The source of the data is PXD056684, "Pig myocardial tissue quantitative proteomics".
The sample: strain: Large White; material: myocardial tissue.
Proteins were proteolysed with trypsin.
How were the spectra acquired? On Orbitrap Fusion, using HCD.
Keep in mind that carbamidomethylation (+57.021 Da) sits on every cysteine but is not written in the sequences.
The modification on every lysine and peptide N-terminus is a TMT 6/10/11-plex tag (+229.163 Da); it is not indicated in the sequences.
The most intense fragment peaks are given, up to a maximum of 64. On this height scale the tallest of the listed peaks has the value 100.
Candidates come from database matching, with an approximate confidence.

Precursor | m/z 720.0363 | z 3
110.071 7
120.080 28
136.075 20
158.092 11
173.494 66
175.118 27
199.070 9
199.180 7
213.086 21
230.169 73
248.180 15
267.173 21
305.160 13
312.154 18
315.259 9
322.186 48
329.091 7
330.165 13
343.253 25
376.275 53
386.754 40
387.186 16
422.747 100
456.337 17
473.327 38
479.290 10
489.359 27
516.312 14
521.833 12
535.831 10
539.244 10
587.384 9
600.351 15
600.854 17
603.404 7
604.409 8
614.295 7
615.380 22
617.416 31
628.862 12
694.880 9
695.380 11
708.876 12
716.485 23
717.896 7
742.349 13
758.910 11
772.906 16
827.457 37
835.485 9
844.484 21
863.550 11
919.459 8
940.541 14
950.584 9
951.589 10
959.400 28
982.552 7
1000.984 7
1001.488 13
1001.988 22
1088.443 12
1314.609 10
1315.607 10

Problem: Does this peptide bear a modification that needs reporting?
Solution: None.

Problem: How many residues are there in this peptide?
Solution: Its length is 15 residues.

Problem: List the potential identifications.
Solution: FRVPDLLEGCQYEFR (99%)

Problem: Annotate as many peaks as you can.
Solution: {"b5++": 422.747, "intact tag": 230.169, "y2+": 322.186, "b5-NH3+": 827.457, "y7+": 959.400, "imm. F": 120.080, "y1+": 175.118, "b3-NH3+": 615.380, "b2++": 267.173, "int. PD": 213.086, "b5+": 844.484, "imm. Y": 136.075, "int. VPD": 312.154, "b8++ 13C": 600.854, "b11++": 772.906, "b8++": 600.351, "b2-NH3+": 516.312, "b6-NH3+": 940.541, "y5+": 742.349, "y2-NH3+": 305.160, "y8+": 1088.443, "b10++": 708.876, "b9++": 628.862, "y1-NH3+": 158.092, "b7++": 535.831, "b6++": 479.290, "y10+ 13C": 1315.607, "y10+": 1314.609, "a3+": 604.409, "y4+": 614.295}

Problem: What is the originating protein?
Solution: Titin (A0A480SN35), residues 11846 to 11860 (shared; other genes: 19).

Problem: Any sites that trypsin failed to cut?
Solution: Yes, 1; the enzyme did not cut after R2.

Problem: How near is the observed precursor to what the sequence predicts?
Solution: The theoretical m/z is 720.0366, which gives an error of -0.4 ppm.

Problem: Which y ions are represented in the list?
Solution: y1, y2, y4, y5, y7, y8 and y10.